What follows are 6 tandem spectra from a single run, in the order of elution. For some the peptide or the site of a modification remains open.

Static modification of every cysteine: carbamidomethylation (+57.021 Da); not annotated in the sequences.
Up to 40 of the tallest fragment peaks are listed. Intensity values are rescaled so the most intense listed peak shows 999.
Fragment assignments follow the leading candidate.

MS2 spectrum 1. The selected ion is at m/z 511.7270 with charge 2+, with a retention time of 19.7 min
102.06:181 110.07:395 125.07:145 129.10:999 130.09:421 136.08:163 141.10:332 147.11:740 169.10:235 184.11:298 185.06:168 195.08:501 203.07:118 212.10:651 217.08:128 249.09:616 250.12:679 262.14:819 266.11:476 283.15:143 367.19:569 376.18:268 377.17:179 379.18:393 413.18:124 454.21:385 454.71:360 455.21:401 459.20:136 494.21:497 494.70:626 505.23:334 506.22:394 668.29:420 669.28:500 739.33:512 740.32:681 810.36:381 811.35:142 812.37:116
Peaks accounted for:
y1-H2O 129.10
y2 262.14
y1 147.11
y6 740.32
b2 212.10
b2-NH3 195.08
y5 669.28
b3-NH3 266.11
y1-NH3 130.09
y8++ iso1 455.21
y4 506.22
y8++ 454.71
internal-PA-CO 141.10
a2 184.11
internal-PA 169.10
immonium E 102.06
y3 377.17
immonium Y 136.08
b3 283.15
y7 811.35
Proposed peptide: NPAAYEN[Deamidated]DK (90%)
Molecular formula: C43H63N11O18; Precursor neutral mass: 1021.439 Da; Residues whose order the peaks leave open: none

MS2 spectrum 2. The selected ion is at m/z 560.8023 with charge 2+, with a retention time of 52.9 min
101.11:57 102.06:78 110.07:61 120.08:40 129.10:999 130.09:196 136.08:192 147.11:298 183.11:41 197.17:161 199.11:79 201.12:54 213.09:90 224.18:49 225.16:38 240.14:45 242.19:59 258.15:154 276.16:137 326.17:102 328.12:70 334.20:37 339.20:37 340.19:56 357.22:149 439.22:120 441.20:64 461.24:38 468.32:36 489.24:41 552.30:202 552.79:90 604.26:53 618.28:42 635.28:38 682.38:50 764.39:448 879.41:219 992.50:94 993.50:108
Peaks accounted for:
y1-H2O 129.10
y6 764.39
y1 147.11
y7 879.41
y4 552.30
y1-NH3 130.09
immonium Y 136.08
y2-H2O 258.15
b3 357.22
y2 276.16
y3 439.22
y8 iso1 993.50
internal-IDP 326.17
y8 992.50
internal-DP 213.09
immonium E 102.06
internal-DPD 328.12
internal-IDPD 441.20
b2 242.19
a1 101.11
b3-NH3 340.19
b6 682.38
b2-H2O 224.18
internal-PDLYE 618.28
internal-PDLY 489.24
b2-NH3 225.16
b3-H2O 339.20
Proposed peptide: KIDPDLYEK (99%)
Molecular formula: C51H81N11O17; Precursor neutral mass: 1119.590 Da; Residues whose order the peaks leave open: P4-D5

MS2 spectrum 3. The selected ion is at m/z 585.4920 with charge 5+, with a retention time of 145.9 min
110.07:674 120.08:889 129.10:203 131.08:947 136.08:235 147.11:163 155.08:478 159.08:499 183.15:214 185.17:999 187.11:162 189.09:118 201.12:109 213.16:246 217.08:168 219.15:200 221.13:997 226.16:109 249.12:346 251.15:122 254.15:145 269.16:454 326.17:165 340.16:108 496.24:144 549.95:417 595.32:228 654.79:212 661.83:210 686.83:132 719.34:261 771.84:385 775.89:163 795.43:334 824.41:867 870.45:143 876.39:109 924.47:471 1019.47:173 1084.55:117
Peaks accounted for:
a2 131.08
immonium F 120.08
y13++ 824.41
immonium H 110.07
b2 159.08
internal-PG 155.08
y13+++ 549.95
y11++ 719.34
immonium Y 136.08
y10++ 661.83
y1-H2O 129.10
internal-SE 217.08
internal-PLD 326.17
y1 147.11
y12++ 775.89
internal-PGV 254.15
y6 870.45
internal-SE-CO 189.09
y8 1084.55
b8 876.39
Proposed peptide: SASEVDRMFPGVPLDTHDVFQYREK (90%)
Molecular formula: C129H195N35O41S; Precursor neutral mass: 2922.424 Da; Residues whose order the peaks leave open: S1-A2, S3-M8, F9-V12, T16-H17, D18-V19, F20-E24

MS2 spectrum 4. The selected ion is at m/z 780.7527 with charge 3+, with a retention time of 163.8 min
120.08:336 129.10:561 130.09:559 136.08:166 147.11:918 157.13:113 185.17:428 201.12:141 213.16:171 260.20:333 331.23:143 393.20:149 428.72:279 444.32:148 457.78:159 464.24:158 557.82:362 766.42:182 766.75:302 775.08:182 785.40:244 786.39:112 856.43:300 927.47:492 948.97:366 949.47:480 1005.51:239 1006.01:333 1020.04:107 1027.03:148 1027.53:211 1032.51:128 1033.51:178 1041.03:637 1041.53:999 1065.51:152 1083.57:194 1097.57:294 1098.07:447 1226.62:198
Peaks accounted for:
b20++ iso1 1041.53
y1 147.11
b20++ 1041.03
y1-H2O 129.10
y1-NH3 130.09
b9 927.47
b18++ iso1 949.47
b21++ iso1 1098.07
b18++ 948.97
y10++ 557.82
y2 260.20
b19++ iso1 1006.01
b8 856.43
b21++ 1097.57
b8++ 428.72
b7 785.40
b19++ 1005.51
b12 1226.62
precursor-NH3+++ 775.08
y8++ 457.78
b9++ 464.24
b7++ 393.20
y4 444.32
y3 331.23
internal-SL 201.12
b20-NH3++ 1032.51
Proposed peptide: [Carbamyl]-GQRASLEAAIADAEQRGELAIK (90%)
Molecular formula: C97H166N32O35; Precursor neutral mass: 2339.236 Da; Residues whose order the peaks leave open: G1-E7, I10-D12, A13-E14, Q15-E18

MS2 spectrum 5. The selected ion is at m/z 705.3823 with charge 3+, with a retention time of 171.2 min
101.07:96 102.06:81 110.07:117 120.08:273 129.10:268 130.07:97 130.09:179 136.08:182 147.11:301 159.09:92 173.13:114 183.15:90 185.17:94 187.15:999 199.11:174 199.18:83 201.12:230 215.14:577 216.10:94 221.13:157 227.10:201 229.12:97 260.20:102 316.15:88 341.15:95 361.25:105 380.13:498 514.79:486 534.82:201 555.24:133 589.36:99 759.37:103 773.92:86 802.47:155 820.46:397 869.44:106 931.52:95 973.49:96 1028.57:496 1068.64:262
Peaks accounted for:
a2 187.15
b2 215.14
y9 1028.57
y9++ 514.79
y1 147.11
y1-H2O 129.10
internal-LS 201.12
internal-PE 227.10
y1-NH3 130.09
internal-PE-CO 199.11
y7 802.47
internal-PENVD 555.24
internal-LS-CO 173.13
y3 361.25
y2 260.20
y5 589.36
internal-DI 229.12
immonium Q 101.07
b9 973.49
internal-PEN 341.15
internal-LSN[Deamidated] 316.15
immonium E 102.06
Proposed peptide: TILSN[Deamidated]QTVDIPENVDITLK (65%) / TILSNQ[Deamidated]TVDIPENVDITLK (30%)
Precursor neutral mass: 2113.125 Da

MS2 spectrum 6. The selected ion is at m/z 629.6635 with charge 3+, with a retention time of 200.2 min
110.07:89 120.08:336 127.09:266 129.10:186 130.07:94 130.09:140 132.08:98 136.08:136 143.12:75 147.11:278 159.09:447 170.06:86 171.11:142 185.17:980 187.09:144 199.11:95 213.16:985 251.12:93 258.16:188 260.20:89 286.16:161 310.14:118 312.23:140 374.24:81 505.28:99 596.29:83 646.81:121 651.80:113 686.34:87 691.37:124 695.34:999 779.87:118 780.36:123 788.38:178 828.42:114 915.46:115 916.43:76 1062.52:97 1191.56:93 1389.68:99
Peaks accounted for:
y11++ 695.34
b2 213.16
a2 185.17
immonium W 159.09
immonium F 120.08
y1 147.11
internal-VW-CO 258.16
y1-H2O 129.10
y12++ 788.38
internal-VW 286.16
internal-PT-CO 171.11
b3 312.23
y1-NH3 130.09
y5 691.37
y12-NH3++ iso1 780.36
y10++ 646.81
y12-NH3++ 779.87
y7 915.46
y6 828.42
y11 1389.68
y4 505.28
y8 1062.52
internal-PT 199.11
y9 1191.56
immonium H 110.07
y2 260.20
y11-H2O++ 686.34
y9++ 596.29
y3 374.24
Proposed peptide: VLVWPTEFSHWMNIK (99%)
Molecular formula: C91H131N21O21S; Precursor neutral mass: 1885.969 Da; Residues whose order the peaks leave open: V1-L2

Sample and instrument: Source organism: Homo sapiens. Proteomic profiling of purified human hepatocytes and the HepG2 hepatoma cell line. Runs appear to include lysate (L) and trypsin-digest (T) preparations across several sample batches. Peptides were produced with trypsin as the protease. Method used for fragmentation: HCD.